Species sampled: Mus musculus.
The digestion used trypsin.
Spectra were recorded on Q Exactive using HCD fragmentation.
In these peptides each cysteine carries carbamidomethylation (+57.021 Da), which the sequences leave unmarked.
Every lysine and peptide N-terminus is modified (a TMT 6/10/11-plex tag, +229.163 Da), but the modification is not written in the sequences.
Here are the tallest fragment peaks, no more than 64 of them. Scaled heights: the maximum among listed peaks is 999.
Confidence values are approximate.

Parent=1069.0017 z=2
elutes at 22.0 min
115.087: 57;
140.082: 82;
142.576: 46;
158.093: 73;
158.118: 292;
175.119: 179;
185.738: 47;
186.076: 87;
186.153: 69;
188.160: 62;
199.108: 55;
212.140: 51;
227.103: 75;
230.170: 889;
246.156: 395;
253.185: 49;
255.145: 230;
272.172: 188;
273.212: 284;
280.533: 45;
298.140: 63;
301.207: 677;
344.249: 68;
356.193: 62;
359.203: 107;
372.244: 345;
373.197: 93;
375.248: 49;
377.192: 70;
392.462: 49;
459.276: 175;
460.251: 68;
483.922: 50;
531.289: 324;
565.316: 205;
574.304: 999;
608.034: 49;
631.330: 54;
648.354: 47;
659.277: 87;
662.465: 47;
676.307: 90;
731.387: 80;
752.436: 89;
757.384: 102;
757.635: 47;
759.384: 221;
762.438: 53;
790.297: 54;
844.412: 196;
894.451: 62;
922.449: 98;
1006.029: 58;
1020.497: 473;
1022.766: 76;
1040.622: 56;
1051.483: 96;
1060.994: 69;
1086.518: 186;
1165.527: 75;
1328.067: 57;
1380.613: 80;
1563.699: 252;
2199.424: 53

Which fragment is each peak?
175.119 y1 +R; 272.172 y2 +P; 359.203 y3 +S; 460.251 y4 +T; 531.289 y5 +A; 757.384 y7 +PE; 844.412 y8 +S; 1086.518 y10 +NQ; 1563.699 y14; 301.207 b1 +A; 372.244 b2 +A; 459.276 b3 +S; 574.304 b4 +D; 631.330 b5 +G; 759.384 b6 +Q; 922.449 b7 +Y; 1051.483 b8 +E; 1165.527 b9 +N; 1380.613 b11 +QS; 158.093 y1-17; 255.145 y2-17; 273.212 a1; 344.249 a2; 731.387 a6; 894.451 a7; 199.108 internal PE-28; 227.103 internal PE; 298.140 internal PEA; 230.170 tag ion

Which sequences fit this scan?
AASDGQYENQSPEATSPR (prob. 0.99)

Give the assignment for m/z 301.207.
Identity of m/z 301.207: b1 - the first residue (A), charge 1+.

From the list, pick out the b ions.
b1, b2, b3, b4, b5, b6, b7, b8, b9 and b11.

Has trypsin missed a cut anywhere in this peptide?
None present.

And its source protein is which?
Tensin-1 (Tns1, E9Q0S6), residues 1052 to 1069.